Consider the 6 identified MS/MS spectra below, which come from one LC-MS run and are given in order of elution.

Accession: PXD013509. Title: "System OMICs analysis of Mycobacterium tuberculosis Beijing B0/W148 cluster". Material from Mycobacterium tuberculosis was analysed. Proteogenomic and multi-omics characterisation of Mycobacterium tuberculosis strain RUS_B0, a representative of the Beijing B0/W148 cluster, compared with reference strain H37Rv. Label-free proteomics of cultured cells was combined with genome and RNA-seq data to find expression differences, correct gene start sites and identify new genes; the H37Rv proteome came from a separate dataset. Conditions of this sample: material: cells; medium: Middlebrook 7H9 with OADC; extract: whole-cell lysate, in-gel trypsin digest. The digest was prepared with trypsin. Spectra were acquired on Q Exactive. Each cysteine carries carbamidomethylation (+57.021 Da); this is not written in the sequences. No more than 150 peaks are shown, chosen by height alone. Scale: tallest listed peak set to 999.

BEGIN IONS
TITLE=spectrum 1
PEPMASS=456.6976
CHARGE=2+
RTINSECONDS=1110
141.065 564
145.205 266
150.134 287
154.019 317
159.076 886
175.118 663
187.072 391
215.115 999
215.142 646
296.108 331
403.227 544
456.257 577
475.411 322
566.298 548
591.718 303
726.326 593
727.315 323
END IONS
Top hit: GECYVER (confidence 99%)
Calculated mass: 911.3807 Da; Cleavages seen: 4 of 6; Residues whose order the peaks leave open: G1-E2, V5-E6
Assignments: 175.118: y1; 403.227: y3; 566.298: y4; 726.326: y5; 187.072: b2; 159.076: a2

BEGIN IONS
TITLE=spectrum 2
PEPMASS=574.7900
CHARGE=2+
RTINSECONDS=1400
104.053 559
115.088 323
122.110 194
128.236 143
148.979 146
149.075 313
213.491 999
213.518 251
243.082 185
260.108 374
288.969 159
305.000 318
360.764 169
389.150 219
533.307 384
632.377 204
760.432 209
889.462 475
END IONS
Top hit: MQEQVSASLR (confidence 90%)
Calculated mass: 1147.5656 Da; Cleavages seen: 4 of 9; Residues whose order the peaks leave open: M1-Q2, S6-R10
Assignments: 533.307: y5; 632.377: y6; 760.432: y7; 889.462: y8; 260.108: b2; 389.150: b3; 243.082: b2-NH3; 104.053: imm. M

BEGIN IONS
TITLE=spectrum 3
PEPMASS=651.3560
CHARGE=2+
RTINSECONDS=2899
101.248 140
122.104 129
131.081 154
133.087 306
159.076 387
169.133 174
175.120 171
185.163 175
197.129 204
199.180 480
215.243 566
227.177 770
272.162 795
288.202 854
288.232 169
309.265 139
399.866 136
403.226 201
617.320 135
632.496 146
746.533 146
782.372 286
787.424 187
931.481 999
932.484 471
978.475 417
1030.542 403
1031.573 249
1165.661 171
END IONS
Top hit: SALVGSGLVDDIR (confidence 99%)
Calculated mass: 1300.6987 Da; Cleavages seen: 8 of 12; Residues whose order the peaks leave open: S1-A2, G5-S6, G7-L8, V9-D10
Assignments: 175.120: y1; 288.202: y2; 403.226: y3; 617.320: y5; 787.424: y7; 931.481: y9; 1030.542: y10; 159.076: b2; 272.162: b3; 131.081: a2; 932.484: y9 iso1

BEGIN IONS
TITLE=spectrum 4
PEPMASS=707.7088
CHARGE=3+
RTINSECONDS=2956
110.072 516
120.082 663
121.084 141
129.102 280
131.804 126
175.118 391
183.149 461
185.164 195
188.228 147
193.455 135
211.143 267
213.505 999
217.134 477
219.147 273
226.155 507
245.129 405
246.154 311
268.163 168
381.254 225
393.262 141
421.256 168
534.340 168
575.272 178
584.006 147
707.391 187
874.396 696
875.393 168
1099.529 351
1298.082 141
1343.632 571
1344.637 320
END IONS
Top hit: FPLGLIHPFPKPSDAEEAR (confidence 90%)
Calculated mass: 2120.1055 Da; Cleavages seen: 7 of 18; Residues whose order the peaks leave open: F1-P2, L3-H7, P8-F9, P10-K11, P12-D14, A15-E17
Assignments: 175.118: y1; 246.154: y2; 575.272: y5; 874.396: y8; 1099.529: y10; 1343.632: y12; 245.129: b2; 217.134: a2; 183.149: int(PL-CO); 211.143: int(PL); 226.155: int(PK); 268.163: int(PLG); 421.256: int(GLIH); 110.072: imm. H; 120.082: imm. F; 121.084: imm. F iso1; 875.393: y8 iso1; 1344.637: y12 iso1

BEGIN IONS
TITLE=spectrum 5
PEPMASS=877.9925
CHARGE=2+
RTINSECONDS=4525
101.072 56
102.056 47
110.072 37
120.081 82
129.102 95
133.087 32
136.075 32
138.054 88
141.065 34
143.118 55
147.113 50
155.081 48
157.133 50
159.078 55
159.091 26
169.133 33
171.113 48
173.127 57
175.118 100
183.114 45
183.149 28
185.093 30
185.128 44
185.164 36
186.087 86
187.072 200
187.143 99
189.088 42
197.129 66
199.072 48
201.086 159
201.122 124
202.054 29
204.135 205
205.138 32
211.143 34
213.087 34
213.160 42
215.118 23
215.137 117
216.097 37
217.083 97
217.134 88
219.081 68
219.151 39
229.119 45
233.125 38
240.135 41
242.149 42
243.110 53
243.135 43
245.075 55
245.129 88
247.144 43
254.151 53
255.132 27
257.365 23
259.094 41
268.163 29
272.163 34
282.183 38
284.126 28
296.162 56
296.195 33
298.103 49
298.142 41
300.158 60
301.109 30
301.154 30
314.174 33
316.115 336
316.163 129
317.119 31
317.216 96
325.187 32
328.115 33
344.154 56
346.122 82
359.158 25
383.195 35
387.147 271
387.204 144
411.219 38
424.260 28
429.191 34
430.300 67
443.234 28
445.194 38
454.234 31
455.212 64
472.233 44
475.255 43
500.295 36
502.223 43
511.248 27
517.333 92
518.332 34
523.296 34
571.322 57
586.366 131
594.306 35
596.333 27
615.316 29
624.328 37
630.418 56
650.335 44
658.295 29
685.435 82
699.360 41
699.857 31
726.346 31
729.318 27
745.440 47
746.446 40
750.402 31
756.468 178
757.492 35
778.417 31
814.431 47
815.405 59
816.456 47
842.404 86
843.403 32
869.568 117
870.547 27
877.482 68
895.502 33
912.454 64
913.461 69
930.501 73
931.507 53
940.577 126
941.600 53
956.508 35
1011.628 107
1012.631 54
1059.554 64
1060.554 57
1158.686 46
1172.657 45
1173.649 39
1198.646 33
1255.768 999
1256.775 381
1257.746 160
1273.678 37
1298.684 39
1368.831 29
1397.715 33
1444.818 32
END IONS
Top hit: ADEALPFAAIAVGAALVR (confidence 99%)
Calculated mass: 1753.9727 Da; Cleavages seen: 12 of 17; Residues whose order the peaks leave open: A1-D2, G13-V17
Assignments: 175.118: y1; 586.366: y6; 685.435: y7; 756.468: y8; 869.568: y9; 940.577: y10; 1011.628: y11; 1158.686: y12; 1255.768: y13; 1368.831: y14; 187.072: b2; 316.115: b3; 387.147: b4; 815.405: b8; 298.103: b3-H2O; 726.346: b7-H2O; 159.078: a2; 359.158: a4; 282.183: int(ALP); 316.163: int(PFA); 387.204: int(PFAA); 571.322: int(PFAAIA); 102.056: imm. E; 120.081: imm. F; 317.119: b3 iso1; 1012.631: y11 iso1; 1256.775: y13 iso1

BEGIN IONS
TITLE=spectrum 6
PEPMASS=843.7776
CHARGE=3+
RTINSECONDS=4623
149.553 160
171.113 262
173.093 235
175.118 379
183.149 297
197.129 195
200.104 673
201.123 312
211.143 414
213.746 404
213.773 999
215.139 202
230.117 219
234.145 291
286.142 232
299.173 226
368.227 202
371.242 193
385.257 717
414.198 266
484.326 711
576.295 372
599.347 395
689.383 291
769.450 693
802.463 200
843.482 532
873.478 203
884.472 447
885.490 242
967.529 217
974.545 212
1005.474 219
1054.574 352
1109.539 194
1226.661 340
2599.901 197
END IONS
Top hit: AQVDVYTLANEVTAGLDGLDVPLR (confidence 90%)
Calculated mass: 2528.3122 Da; Cleavages seen: 11 of 23; Residues whose order the peaks leave open: A1-Q2, V5-V12, T13-A14, G15-L16, G18-L19, P22-L23
Assignments: 175.118: y1; 385.257: y3; 484.326: y4; 599.347: y5; 769.450: y7; 884.472: y8; 1054.574: y10; 1226.661: y12; 200.104: b2; 299.173: b3; 414.198: b4; 368.227: y3-NH3; 171.113: int(GL); 197.129: int(VP); 201.123: int(VT); 215.139: int(TL)
Looks chimeric with: PLLTIGDQFPAYQLTALIGGDLSK, 3+, precursor 844.46. Ions: 211.143: b2; 234.145: y2; 576.295: y6; 689.383: y7; 802.463: y8; 974.545: y10